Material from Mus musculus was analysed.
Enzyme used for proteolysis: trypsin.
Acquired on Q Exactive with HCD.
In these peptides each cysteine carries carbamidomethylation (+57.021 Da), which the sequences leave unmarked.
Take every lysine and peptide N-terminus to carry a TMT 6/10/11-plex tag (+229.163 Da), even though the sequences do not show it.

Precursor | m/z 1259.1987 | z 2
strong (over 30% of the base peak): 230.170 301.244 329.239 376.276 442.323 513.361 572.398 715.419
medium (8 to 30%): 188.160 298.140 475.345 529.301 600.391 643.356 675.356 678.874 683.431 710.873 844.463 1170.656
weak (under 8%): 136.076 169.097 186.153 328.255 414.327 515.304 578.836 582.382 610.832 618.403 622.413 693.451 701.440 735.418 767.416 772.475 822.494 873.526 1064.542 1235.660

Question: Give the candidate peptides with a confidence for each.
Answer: VLASN(deam)EYGIGLPAETAEPVK [secure]

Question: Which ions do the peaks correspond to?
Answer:
136.076	imm(Y)
169.097	internal PA
230.170	intact tag
298.140	internal PAE
301.244	a1
329.239	b1
376.276	y1
414.327	a2
442.323	b2
475.345	y2
513.361	b3
572.398	y3
582.382	b4-H2O
600.391	b4
683.431	y4-H2O
701.440	y4
715.419	b5
772.475	y5
844.463	b6
873.526	y6
1064.542	b8
1170.656	y9